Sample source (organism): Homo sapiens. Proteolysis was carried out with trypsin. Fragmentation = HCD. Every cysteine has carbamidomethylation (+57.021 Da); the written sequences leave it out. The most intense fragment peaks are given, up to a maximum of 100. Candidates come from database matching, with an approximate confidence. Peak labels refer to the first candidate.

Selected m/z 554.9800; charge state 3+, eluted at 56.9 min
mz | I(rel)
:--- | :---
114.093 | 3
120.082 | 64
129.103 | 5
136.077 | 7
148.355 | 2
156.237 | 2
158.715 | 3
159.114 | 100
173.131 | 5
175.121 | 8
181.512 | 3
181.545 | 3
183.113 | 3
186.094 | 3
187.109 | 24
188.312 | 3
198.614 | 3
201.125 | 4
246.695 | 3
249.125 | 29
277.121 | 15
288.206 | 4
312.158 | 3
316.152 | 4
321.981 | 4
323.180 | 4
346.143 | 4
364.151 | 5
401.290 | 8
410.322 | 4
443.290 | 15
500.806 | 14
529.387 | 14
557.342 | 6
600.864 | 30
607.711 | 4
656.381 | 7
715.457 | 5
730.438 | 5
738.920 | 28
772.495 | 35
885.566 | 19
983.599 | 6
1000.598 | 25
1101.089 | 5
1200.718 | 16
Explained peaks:
y1 +R 175.121
y2 +L 288.206
y3 +L 401.290
y4 +K 529.387
y6 +GW 772.495
y7 +L 885.566
y7^2 443.290
y8 +D 1000.598
y8^2 500.806
y9^2 +L 557.342
y10 +S 1200.718
y10^2 600.864
y12^2 +FE 738.920
b2 +SV 187.109
y11-18^2 656.381
a2 159.114
internal-SL-28 173.131
internal-SL-18 183.113
internal-SL 201.125
internal-FE-28 249.125
internal-FE 277.121
internal-SLD 316.152
internal-FES-18 346.143
internal-FES 364.151
imm. F 120.082
Ranking:
1. SVFESLDLGWKLLR (prob. 0.99)
Elemental formula: C78H123N19O21
Mass error: +2.4 ppm
Share of listed intensity explained: 86%
Backbone bonds with an ion: 10 of 13
Protein's organism: Homo sapiens